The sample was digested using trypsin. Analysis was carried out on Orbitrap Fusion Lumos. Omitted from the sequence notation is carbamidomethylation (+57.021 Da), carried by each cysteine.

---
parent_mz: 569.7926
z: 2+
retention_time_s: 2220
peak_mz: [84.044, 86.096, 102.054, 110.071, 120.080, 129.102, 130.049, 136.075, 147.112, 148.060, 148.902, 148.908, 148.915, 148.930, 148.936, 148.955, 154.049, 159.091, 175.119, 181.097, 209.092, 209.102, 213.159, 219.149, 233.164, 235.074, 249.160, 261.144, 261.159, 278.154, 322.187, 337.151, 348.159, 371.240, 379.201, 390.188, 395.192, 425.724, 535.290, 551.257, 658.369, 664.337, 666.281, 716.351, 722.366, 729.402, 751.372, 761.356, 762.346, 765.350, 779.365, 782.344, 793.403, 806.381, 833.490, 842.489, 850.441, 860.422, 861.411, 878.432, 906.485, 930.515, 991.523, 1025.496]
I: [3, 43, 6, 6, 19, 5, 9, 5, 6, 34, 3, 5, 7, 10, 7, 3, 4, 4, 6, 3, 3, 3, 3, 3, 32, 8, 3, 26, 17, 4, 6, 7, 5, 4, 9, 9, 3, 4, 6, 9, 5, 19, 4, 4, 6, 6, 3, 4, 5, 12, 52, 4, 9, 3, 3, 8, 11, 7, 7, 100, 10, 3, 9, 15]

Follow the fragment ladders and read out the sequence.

The precursor is at m/z 569.7926, its charge is 2+, and its neutral mass is 1137.571 Da.

The y series is read from the C-terminus and starts from water plus a proton (19.018):
y1 147.112: +128.094 = K
y2 278.154: +131.042 = M
y3 379.201: +101.047 = T
y? 535.290: +156.089 = a gap that may be R, or G + V (this step gives no order)
y? 664.337: +129.047 = E
y? 779.365: +115.028 = D
y? 878.432: +99.067 = V
y? 1025.496: +147.064 = F
Gap between the last y ion and the whole peptide (MH+): 113.08 = L/I

So far the sequence reads LFVDE{156.089}TMK, with masses in place of the unread parts. Any L could be I.

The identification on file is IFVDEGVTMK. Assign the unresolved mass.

GV weighs 156.090, for the gap of 156.089.
The whole peptide comes to 1137.574 Da, against 1137.571 measured.

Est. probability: 99%
Ions assigned:
y8	878.432
y7	779.365
imm L/I	86.096
a2	233.164
imm F	120.080
y6	664.337
b2	261.159
y9	1025.496
y3	379.201
y7++	390.188
y8-H2O	860.422
y8-NH3	861.411
y5	535.290
imm E	102.054
y1	147.112
y1-H2O	129.102
y7-NH3	762.346
y2	278.154
y7-H2O	761.356
imm E-H2O	84.044